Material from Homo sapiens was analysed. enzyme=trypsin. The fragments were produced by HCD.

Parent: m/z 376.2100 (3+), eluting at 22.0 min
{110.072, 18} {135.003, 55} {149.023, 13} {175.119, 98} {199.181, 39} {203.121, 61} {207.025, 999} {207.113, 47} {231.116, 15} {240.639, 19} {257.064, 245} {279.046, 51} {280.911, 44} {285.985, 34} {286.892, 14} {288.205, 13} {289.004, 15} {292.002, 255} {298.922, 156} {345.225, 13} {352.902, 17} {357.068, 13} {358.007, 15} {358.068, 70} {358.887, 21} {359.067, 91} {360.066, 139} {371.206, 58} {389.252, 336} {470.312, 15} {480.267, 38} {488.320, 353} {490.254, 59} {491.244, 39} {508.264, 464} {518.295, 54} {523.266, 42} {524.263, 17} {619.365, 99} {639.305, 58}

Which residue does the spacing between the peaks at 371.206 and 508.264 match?
They sit 137.058 apart, and that matches histidine (H) (residue mass 137.059).

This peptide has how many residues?
Its length is 9 residues.

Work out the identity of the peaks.
175.119,y1 +R
288.205,y2 +L
389.252,y3 +T
488.320,y4 +V
619.365,y5 +M
371.206,b3 +VRD
508.264,b4 +H
639.305,b5 +M
470.312,y4-H2O
490.254,b4-H2O
480.267,a4
110.072,imm. H

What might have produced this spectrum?
VRDHMVTLR [0.99]

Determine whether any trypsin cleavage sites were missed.
Yes; the enzyme missed 1, after R2.